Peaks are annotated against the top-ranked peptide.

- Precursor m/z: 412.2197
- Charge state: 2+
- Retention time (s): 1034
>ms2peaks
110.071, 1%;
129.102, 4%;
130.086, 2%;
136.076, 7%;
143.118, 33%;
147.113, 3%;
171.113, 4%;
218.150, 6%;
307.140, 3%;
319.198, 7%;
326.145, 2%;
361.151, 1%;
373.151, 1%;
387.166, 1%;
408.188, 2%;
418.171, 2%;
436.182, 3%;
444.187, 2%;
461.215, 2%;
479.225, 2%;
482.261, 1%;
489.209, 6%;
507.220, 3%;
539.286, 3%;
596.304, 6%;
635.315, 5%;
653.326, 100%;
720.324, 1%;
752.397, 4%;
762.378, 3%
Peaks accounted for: y1 +K at 147.113, y2 +A at 218.150, y3 +T at 319.198, y4 +Y at 482.261, y5 +G at 539.286, y6 +G at 596.304, y7 +G at 653.326, y8 +V at 752.397, b2 +AV at 171.113, y1-H2O at 129.102, y1-NH3 at 130.086, y7-H2O at 635.315, a2 at 143.118, immonium Y at 136.076
Possible sequences:
* AVGGGYTAK	99%
Formula: C36H58N10O12 | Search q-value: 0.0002 | Protein match: Dynamin-like GTPase OPA1, mitochondrial (OPA1, O60313) | Residues: 108-116 | Taxon: Homo sapiens | Observed mass: 822.425 Da | Stretches of unproven order: none

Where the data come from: Taxon: Homo sapiens. Recorded for this sample: material: primary tumor tissue (colon); clinical group: gastrointestinal stromal tumor; extract: HLA class I peptides (W6/32 immunoprecipitation). The peptides under study were measured in the absence of a protease digestion step. Spectra from Orbitrap Ascend.